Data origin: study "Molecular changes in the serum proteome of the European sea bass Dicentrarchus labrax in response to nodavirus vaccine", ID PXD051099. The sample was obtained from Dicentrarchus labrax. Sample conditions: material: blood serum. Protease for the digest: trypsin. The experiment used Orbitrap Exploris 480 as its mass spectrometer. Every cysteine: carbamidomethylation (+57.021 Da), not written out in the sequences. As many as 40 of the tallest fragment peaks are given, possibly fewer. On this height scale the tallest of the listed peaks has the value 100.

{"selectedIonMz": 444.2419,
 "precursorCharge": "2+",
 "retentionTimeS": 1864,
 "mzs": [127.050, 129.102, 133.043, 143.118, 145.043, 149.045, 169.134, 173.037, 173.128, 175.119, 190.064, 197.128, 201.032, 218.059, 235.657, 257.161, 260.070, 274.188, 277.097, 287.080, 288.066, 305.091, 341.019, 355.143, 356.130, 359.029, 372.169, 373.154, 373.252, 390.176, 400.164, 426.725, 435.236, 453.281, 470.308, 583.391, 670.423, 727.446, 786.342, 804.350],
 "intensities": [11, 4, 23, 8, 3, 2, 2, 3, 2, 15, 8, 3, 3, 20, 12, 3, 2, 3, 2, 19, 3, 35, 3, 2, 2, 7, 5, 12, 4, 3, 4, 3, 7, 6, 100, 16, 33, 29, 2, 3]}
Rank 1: CGSLPVVR [99%]
Mods: only the fixed ones; Theoretical neutral mass: 886.4695 Da; Mass error: -0.3 ppm; Bond coverage: 7 of 7; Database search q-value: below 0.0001; Protein: Sushi domain-containing protein (LOC127362481, A0A8P4GD71); Position in protein: 259-266; Taxon: Dicentrarchus labrax
What each peak is: 133.043 a1; 169.134 int. PV-CO; 175.119 y1; 190.064 a2; 197.128 int. PV; 218.059 b2; 235.657 y4++; 257.161 y2-NH3; 274.188 y2; 277.097 a3; 287.080 b3-H2O; 305.091 b3; 373.252 y3; 400.164 b4-H2O; 435.236 precursor-H2O++; 453.281 y4-NH3; 470.308 y4; 583.391 y5; 670.423 y6; 727.446 y7